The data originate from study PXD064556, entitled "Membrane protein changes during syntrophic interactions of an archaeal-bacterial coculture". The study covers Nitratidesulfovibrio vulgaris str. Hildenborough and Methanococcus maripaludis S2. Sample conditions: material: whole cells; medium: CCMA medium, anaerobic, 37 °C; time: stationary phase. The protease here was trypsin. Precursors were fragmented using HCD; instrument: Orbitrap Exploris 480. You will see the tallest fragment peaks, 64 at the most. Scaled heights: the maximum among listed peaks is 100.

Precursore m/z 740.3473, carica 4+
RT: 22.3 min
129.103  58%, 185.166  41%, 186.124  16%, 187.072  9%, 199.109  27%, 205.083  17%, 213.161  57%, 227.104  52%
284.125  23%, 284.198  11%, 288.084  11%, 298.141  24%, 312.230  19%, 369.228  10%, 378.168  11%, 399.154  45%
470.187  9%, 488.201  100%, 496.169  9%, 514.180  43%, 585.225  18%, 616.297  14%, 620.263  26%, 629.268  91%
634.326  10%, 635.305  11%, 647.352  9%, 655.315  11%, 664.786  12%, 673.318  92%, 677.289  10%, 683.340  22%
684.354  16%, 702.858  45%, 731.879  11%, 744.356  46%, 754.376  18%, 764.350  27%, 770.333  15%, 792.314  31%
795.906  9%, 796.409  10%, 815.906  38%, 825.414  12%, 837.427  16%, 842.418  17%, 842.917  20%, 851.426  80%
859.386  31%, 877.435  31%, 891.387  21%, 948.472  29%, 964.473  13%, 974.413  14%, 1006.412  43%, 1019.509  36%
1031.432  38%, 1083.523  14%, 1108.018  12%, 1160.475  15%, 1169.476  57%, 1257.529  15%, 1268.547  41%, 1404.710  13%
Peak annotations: 186.12: internal GK; 187.07: y2-H2O; 199.11: internal PE-CO; 205.08: y2; 227.10: internal PE; 284.13: internal PEG; 288.08: internal GDD; 298.14: internal PEA; 378.17: internal TFE; 399.15: internal PEGD; 470.19: y5-H2O; 488.20: y5; 514.18: internal PEGDD; 616.30: y6; 620.26: y13-H2O^2; 629.27: y13^2; 635.31: b5; 664.79: y14^2; 673.32: y7; 702.86: b12^2; 744.36: y8; 764.35: b6; 815.91: b14^2; 842.42: b15-H2O^2; 842.92: b15-NH3^2; 851.43: b15^2; 859.39: y9; 877.44: b7; 948.47: b8; 964.47: b17^2; 974.41: y10; 1019.51: b9; 1031.43: y11; 1108.02: b20^2; 1160.48: y12; 1257.53: y13; 1404.71: b12
Proposed sequence: KTFEEELAAKEQPEAPEGDDAGKPGEDA
Reliability: very strong
Alternatives: none close
PTMs: none
Precursor error: +6.3 ppm
Bonds covered: 17 of 27
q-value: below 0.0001
Protein match: Protein DVU_0535 (DVU_0535, P33389)
Organism: Nitratidesulfovibrio vulgaris